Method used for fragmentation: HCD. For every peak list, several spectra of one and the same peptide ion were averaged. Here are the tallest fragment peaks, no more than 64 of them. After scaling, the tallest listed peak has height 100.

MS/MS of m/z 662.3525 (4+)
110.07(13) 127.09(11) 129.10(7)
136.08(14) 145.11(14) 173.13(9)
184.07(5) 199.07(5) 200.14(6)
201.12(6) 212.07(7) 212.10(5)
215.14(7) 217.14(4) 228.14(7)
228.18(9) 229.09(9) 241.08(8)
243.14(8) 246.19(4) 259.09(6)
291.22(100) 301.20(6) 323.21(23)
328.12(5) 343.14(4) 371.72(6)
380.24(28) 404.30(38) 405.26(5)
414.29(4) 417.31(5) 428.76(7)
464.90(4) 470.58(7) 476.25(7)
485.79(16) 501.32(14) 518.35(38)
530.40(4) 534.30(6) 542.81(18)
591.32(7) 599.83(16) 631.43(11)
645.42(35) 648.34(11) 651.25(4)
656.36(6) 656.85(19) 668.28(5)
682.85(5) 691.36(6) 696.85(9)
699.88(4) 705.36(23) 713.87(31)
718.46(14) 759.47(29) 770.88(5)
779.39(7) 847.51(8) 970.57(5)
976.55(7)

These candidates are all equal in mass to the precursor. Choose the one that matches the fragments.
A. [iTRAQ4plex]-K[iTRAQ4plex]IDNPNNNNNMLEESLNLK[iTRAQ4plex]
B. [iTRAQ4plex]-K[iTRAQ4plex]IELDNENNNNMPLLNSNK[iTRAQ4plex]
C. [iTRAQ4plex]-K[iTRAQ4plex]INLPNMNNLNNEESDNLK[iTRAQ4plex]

A, namely [iTRAQ4plex]-K[iTRAQ4plex]IDNPNNNNNMLEESLNLK[iTRAQ4plex]. The number of matched b and y ions is 21 for A, 4 for B and 5 for C.

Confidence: 0.99
Interpreted peaks: 291.22 [y1], 518.35 [y3], 404.30 [y2], 645.42 [b3], 713.87 [b10^2], 759.47 [b4], 380.24 [b4^2], 323.21 [b3^2], 705.36 [b10-NH3^2], 656.85 [b9^2], 542.81 [b7^2], 485.79 [b6^2], 599.83 [b8^2], 501.32 [y3-NH3], 145.11 [intact tag], 718.46 [y5], 631.43 [y4], 648.34 [b9-NH3^2], 173.13 [int(SL-CO)], 229.09 [int(NN)], 243.14 [int(LE)], 847.51 [y6], 241.08 [int(EE-H2O)], 779.39 [b11^2], 428.76 [b5^2], 591.32 [b8-NH3^2], 976.55 [y7], 228.14 [int(LN)], 215.14 [int(LE-CO)], 200.14 [int(LN-CO)], 534.30 [b7-NH3^2], 371.72 [b4-NH3^2], 201.12 [int(SL)], 259.09 [int(EE)], 212.10 [int(NP)], 970.57 [b6], 770.88 [b11-NH3^2], 417.31 [b1], 668.28 [int(PNNNNN)], 343.14 [int(NNN)], 530.40 [b2]